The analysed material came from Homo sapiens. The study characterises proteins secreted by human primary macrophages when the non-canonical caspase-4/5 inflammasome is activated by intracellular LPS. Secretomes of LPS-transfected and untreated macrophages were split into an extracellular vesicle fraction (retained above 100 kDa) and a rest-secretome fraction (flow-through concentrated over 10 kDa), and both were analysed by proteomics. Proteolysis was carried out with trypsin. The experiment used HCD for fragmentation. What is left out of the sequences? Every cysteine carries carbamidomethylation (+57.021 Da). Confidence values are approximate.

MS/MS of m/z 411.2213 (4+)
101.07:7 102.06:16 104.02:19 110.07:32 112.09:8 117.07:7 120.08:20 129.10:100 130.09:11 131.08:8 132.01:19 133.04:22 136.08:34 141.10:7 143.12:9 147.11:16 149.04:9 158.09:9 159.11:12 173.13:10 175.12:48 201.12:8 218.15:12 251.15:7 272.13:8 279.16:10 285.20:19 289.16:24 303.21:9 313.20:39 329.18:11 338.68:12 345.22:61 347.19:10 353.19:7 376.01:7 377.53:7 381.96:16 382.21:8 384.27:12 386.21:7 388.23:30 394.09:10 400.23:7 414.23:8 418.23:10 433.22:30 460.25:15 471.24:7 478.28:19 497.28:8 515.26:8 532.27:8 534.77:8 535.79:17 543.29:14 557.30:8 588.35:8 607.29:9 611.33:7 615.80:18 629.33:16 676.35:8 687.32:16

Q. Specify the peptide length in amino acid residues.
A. The peptide is 14 residues long.

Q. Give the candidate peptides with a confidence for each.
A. {"RGVVCDKRNPN[Deamidated]GIR": 0.99}

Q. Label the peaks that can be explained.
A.
112.09 imm. R-NH3
133.04 imm. C(cam)
158.09 y1-NH3
175.12 y1
279.16 y5++
285.20 a3
313.20 b3
345.22 y3
414.23 y7++
433.22 b11+++
460.25 y4
478.28 y8++
534.77 b9-NH3++
535.79 y9++
543.29 b9++
557.30 y5
607.29 y10-NH3++
615.80 y10++
687.32 b6